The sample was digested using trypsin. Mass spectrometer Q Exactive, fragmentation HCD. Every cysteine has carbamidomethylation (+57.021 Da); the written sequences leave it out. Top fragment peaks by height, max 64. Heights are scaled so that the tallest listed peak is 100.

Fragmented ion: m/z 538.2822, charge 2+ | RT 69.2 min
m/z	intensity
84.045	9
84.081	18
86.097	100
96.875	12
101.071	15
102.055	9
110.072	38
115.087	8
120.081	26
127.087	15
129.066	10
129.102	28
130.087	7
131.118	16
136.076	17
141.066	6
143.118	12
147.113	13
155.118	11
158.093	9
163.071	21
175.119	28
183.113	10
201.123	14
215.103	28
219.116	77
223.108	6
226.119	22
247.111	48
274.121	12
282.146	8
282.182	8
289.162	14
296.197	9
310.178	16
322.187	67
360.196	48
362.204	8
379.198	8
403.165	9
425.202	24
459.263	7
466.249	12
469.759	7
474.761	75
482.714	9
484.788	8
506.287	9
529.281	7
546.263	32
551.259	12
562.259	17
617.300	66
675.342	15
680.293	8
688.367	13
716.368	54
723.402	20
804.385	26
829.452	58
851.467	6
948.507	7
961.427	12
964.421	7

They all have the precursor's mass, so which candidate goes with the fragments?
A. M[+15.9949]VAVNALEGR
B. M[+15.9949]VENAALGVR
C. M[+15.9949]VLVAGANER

Chosen: C (M[+15.9949]VLVAGANER). Matched fragment ions of the b and y series: 3 for A, 3 for B and 8 for C.

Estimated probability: 99%
Matched peaks:
175.12,y_1
546.26,y_5
617.30,y_6
716.37,y_7
829.45,y_8
247.11,b_2
360.20,b_3
459.26,b_4
158.09,y_1-17
183.11,b_2-64
296.20,b_3-64
219.12,a_2
506.29,p-64^2
529.28,p-18^2
84.05,immonium E-18
86.10,immonium L/I
102.06,immonium E